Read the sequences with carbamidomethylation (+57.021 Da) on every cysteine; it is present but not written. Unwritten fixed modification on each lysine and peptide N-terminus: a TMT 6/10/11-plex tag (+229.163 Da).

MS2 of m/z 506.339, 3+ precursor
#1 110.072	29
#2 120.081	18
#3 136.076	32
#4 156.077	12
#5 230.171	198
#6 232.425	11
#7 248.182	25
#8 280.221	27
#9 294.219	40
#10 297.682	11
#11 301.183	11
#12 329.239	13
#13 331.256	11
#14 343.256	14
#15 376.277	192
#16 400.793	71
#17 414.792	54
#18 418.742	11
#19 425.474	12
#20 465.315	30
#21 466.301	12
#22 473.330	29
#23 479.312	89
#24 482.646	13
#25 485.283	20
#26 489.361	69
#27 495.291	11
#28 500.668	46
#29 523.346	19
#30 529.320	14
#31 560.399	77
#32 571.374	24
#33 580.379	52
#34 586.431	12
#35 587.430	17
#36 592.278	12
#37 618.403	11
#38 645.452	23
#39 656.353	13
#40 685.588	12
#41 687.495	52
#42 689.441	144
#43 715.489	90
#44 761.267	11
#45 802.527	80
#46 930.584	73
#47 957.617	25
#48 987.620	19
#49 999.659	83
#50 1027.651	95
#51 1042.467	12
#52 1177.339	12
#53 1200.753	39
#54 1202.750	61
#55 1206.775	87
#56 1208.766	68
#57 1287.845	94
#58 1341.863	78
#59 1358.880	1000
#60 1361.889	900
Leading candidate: KQLEALK
How sure: 99%
Other candidates: -
Modified residues: only the fixed ones
Chemical formula: C61[13C]12H128N13[15N]3O17
Monoisotopic mass: 1515.9957 Da
Explained intensity: 29%
From protein: 1-phosphatidylinositol 4,5-bisphosphate phosphodiesterase (Plcb4, Q91UZ1)
Protein positions: 472-478
Taxon: Mus musculus
Assigned peaks:
* 230.171 = cleaved tag
* 294.219 = b_1^2
* 376.277 = y_1
* 414.792 = b_3^2
* 479.312 = b_4^2
* 489.361 = y_2
* 500.668 = p-17^3
* 560.399 = y_3
* 571.374 = b_6^2
* 587.430 = b_1
* 687.495 = a_2
* 689.441 = y_4
* 715.489 = b_2
* 802.527 = y_5
* 930.584 = y_6
* 957.617 = b_4

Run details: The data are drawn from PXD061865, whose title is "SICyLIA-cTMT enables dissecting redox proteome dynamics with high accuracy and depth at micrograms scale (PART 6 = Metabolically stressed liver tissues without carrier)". The sample comes from Mus musculus. Liver lysed in SDS buffer with light IAA; reversible oxidations reduced with DTT and alkylated with heavy IAA; TCA precipitation, Lys-C/trypsin digestion, TMT labelling, high-pH reverse-phase fractionation, nano-LC-MS/MS on Orbitrap Fusion Lumos; MaxQuant. Conditions of this sample: strain: C57BL/6J background; material: liver; tmt channels: wild type and ob/ob mouse livers. Protease used: trypsin. For these measurements the instrument was Orbitrap Fusion Lumos. Fragment m/z values are singly charged equivalents where a charge could be assigned, and as recorded otherwise.